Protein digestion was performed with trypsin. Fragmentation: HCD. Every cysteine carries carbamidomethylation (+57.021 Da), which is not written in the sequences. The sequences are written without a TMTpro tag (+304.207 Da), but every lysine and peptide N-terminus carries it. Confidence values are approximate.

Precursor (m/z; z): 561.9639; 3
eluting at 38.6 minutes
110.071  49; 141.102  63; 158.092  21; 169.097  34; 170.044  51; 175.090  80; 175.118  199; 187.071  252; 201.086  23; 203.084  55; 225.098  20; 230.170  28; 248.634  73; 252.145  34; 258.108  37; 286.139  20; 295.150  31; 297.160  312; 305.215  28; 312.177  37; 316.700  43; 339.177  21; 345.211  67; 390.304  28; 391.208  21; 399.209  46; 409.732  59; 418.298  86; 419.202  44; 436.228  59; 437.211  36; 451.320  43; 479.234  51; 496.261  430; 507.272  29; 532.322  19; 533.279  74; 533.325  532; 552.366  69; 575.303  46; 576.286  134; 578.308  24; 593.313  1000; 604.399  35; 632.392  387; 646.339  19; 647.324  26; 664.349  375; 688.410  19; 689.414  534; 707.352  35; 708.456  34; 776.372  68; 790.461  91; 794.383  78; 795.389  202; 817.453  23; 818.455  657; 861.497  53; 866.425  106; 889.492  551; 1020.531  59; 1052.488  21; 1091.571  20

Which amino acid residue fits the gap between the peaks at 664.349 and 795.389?
The residue matching the gap of 131.040 is methionine (M), residue mass 131.040.

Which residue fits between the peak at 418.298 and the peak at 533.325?
The two peaks differ by 115.027; this matches aspartate (D), residue mass 115.027.

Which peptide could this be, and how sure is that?
* LDVGEAMAPPSHR: very strong

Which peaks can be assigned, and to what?
175.118: y1 +R
312.177: y2 +H
399.209: y3 +S
496.261: y4 +P
248.634: y4++
593.313: y5 +P
297.160: y5++
664.349: y6 +A
795.389: y7 +M
866.425: y8 +A
1052.488: y10 +GE
576.286: y11++ +V
418.298: b1 +L
533.325: b2 +D
632.392: b3 +V
689.414: b4 +G
818.455: b5 +E
889.492: b6 +A
1020.531: b7 +M
1091.571: b8 +A
158.092: y1-NH3
295.150: y2-NH3
479.234: y4-NH3
575.303: y5-H2O
646.339: y6-H2O
647.324: y6-NH3
390.304: a1
604.399: a3
790.461: a5
861.497: a6
141.102: int. AP-CO
169.097: int. AP
175.090: int. AM-CO
187.071: int. GE
201.086: int. EA
203.084: int. AM
225.098: int. SH
258.108: int. GEA
286.139: int. VGE
419.202: int. PPSH
110.071: immonium H
305.215: intact tag
Looks chimeric with: SDAESLAGVTK [z=3] - y1 451.320, b2 507.272, y2 552.366, b3 578.308, b4 707.352, y4 708.456, b5 794.383